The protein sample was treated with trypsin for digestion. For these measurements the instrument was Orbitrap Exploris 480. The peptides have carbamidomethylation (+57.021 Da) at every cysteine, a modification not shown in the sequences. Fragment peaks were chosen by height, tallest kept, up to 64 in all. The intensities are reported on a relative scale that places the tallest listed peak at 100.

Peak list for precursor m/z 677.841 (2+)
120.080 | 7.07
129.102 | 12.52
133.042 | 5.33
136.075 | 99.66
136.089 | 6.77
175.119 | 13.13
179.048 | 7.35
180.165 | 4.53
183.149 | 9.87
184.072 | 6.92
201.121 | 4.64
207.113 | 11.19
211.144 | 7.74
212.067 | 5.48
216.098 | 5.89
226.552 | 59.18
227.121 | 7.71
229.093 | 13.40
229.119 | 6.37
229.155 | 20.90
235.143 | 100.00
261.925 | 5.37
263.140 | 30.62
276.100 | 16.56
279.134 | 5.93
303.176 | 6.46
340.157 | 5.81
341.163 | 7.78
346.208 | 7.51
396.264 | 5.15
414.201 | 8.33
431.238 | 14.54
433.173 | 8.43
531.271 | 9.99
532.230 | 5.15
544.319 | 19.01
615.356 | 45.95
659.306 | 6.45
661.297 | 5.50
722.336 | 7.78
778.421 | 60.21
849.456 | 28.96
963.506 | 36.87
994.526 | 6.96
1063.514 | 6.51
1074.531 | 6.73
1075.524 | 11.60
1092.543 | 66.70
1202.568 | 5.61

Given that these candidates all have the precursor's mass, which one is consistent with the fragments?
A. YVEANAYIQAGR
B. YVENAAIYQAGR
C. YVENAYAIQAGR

Choice C, YVENAYAIQAGR.

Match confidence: firm, 99%
Ions assigned: imm(Y) (136.075), y1 (175.119), internal VE (229.119), a2 (235.143), b2 (263.140), y3 (303.176), internal VENA (414.201), y4 (431.238), y5 (544.319), y6 (615.356), y7 (778.421), y8 (849.456), y9 (963.506), y10-H2O (1074.531), y10-NH3 (1075.524), y10 (1092.543)